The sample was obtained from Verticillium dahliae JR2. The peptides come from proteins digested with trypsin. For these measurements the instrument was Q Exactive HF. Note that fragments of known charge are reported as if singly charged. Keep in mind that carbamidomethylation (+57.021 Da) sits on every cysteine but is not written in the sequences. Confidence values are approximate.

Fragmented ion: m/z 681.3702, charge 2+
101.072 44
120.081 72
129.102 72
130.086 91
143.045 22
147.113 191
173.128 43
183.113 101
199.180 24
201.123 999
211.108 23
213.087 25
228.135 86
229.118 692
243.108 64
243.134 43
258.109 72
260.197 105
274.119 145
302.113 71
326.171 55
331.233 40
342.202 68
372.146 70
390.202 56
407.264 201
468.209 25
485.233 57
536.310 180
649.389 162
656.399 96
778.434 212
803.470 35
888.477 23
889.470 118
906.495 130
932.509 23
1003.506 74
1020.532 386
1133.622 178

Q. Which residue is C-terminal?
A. K = lysine.

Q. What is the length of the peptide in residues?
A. Residues: 11.

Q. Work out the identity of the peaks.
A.
mz,ion
147.113,y1 +K
260.197,y2 +L
407.264,y3 +F
536.310,y4 +E
649.389,y5 +I
778.434,y6 +E
906.495,y7 +Q
1020.532,y8 +N
1133.622,y9 +L
229.118,b2 +DL
342.202,b3 +L
129.102,y1-H2O
130.086,y1-NH3
888.477,y7-H2O
889.470,y7-NH3
1003.506,y8-NH3
211.108,b2-H2O
201.123,a2
228.135,LN internal
243.108,NQ internal
243.134,EI internal
258.109,QE internal
390.202,IEF internal
485.233,LNQE internal
101.072,Imm-Q
120.081,Imm-F

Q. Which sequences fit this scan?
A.
* DLLNQEIEFLK 0.99

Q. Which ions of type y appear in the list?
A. y1, y2, y3, y4, y5, y6, y7, y8 and y9.

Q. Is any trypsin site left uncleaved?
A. Zero.